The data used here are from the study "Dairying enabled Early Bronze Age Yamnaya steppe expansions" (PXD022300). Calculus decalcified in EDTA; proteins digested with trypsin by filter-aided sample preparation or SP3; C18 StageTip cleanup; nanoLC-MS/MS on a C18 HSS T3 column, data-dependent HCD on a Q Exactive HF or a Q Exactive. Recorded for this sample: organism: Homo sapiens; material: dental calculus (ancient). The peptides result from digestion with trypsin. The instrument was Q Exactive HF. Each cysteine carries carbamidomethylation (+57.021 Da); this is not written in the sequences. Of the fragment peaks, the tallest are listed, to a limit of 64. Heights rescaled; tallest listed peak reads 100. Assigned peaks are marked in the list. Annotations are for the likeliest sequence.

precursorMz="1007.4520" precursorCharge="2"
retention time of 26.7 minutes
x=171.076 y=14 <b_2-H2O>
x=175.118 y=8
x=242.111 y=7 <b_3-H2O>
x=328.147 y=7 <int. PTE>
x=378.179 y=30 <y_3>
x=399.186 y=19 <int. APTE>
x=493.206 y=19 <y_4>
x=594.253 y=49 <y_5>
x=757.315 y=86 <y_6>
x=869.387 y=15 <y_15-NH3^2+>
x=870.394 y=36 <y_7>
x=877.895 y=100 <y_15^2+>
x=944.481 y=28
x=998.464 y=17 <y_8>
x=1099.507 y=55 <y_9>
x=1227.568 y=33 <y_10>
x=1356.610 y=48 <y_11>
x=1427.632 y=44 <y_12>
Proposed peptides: {"STAPTEAEQTQIYTDCAK": 0.90}
Mods: only the fixed ones
Calculated mass: 2012.8997 Da
Intensity explained: 94%
Bond coverage: 11 of 17
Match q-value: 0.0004
Precursor neutral mass: 2012.889 Da